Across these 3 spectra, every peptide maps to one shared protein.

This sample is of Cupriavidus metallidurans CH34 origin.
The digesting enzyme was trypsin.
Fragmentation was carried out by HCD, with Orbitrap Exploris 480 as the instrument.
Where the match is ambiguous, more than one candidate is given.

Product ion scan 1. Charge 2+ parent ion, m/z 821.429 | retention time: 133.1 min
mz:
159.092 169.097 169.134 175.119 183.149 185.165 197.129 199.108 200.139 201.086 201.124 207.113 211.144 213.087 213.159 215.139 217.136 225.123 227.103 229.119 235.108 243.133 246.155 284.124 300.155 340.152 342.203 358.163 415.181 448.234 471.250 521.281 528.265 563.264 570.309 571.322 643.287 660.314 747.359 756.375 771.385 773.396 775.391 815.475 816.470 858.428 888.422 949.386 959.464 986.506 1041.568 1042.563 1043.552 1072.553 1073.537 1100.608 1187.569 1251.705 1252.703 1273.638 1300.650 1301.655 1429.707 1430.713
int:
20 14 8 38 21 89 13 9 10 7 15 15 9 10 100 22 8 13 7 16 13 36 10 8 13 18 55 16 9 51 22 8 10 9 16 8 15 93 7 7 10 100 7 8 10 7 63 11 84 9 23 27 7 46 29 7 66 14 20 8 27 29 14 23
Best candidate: VLELDLADIPDAMAR
How sure: 99%
Labelled peaks: 175.119 (y1); 183.149 (int IP-CO); 185.165 (a2); 201.124 (int LD-CO); 211.144 (int IP); 213.087 (int PD); 213.159 (b2); 215.139 (int LE-CO); 225.123 (int LE-H2O); 229.119 (int LD); 243.133 (int LE); 246.155 (y2); 284.124 (int PDA); 300.155 (int DLA); 340.152 (int ELD-H2O); 342.203 (b3); 358.163 (int ELD); 415.181 (int DLAD); 448.234 (y4); 528.265 (y10-NH3++); 563.264 (y5); 570.309 (b5); 643.287 (y6-NH3); 660.314 (y6); 756.375 (y7-NH3); 773.396 (y7); 888.422 (y8); 959.464 (y9); 1072.553 (y10); 1187.569 (y11); 1300.650 (y12); 1301.655 (y12 isotope); 1429.707 (y13); 1430.713 (y13 isotope)

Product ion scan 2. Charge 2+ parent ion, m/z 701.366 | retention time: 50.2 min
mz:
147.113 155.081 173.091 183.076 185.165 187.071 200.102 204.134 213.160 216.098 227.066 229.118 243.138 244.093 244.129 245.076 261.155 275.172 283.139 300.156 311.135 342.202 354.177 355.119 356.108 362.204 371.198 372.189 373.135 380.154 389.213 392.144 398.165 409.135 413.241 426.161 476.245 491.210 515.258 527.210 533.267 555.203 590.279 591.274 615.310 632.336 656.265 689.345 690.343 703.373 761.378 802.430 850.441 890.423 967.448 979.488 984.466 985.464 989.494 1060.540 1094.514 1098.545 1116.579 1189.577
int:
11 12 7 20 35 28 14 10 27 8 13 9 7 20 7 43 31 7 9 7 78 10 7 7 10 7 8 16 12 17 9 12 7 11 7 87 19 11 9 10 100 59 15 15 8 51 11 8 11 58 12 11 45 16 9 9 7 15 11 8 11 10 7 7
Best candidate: VLEAVEAVNDSQK
How sure: 98%
Labelled peaks: 147.113 (y1); 185.165 (a2); 213.160 (b2); 275.172 (y2); 342.202 (b3); 362.204 (y3); 372.189 (y7-H2O++); 413.241 (b4); 591.274 (y5); 690.343 (y6); 761.378 (y7); 890.423 (y8); 989.494 (y9); 1060.540 (y10); 1189.577 (y11)

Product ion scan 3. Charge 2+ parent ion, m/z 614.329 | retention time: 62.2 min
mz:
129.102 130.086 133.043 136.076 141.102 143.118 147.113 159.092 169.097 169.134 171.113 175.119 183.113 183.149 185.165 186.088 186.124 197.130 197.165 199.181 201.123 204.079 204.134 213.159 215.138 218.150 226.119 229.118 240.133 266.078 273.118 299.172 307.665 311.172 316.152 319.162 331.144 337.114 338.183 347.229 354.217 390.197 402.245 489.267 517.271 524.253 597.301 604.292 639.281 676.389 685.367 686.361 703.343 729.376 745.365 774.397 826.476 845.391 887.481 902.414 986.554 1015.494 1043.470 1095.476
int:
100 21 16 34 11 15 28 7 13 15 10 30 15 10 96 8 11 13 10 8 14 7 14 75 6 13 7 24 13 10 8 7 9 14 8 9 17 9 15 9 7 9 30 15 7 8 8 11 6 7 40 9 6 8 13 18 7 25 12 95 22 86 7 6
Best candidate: IVLGC(+57.02)APDVAGR
How sure: 99%
Labelled peaks: 133.043 (Imm-C(cam)); 141.102 (int AP-CO); 143.118 (int LG-CO); 169.097 (int AP); 171.113 (int LG); 175.119 (y1); 185.165 (a2); 213.159 (b2); 307.665 (y6++); 331.144 (int LGC(+57.02)); 402.245 (y4); 517.271 (y5); 597.301 (y6-NH3); 685.367 (y7); 845.391 (y8); 902.414 (y9); 1015.494 (y10)

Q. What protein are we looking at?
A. UDP-glucose 6-dehydrogenase (ugd, Q1LQG4).

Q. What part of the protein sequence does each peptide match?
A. IVLGCAPDVAGR (172-183), VLEAVEAVNDSQK (292-304), VLELDLADIPDAMAR (371-385).

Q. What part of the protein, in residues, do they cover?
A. That is 40 of 457 residues, so 9%.